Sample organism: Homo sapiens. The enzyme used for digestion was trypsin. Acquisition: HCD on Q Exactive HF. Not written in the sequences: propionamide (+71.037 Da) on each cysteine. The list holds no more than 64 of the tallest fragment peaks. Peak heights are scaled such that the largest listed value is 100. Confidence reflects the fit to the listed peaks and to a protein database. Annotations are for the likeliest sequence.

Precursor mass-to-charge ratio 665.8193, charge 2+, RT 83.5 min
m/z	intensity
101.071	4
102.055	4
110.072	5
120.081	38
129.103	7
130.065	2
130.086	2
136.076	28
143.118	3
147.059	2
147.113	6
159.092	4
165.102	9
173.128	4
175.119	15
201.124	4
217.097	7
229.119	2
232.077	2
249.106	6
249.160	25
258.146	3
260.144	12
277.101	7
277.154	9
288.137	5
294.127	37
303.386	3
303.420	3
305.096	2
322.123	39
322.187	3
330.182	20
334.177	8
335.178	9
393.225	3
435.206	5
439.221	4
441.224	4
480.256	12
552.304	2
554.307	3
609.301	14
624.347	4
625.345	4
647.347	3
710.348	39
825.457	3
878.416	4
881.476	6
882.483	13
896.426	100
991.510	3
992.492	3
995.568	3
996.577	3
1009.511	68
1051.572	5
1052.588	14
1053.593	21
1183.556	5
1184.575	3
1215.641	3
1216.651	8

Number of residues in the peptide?
10 residues in total.

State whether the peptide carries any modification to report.
No modifications to list.

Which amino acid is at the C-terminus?
Arginine, written R.

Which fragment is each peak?
* 102.055 = imm. E
* 120.081 = imm. F
* 159.092 = imm. W
* 175.119 = y1
* 260.144 = int CI-CO
* 288.137 = int CI
* 294.127 = a2
* 322.123 = b2
* 322.187 = y2
* 393.225 = y3
* 435.206 = b3
* 480.256 = y4
* 609.301 = y5
* 710.348 = y6
* 878.416 = y7-H2O
* 896.426 = y7
* 992.492 = y8-NH3
* 1009.511 = y8
* 1183.556 = y9

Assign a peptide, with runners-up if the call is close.
FCIWTESAFR
Confidence: 99%

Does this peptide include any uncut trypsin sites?
No site was missed.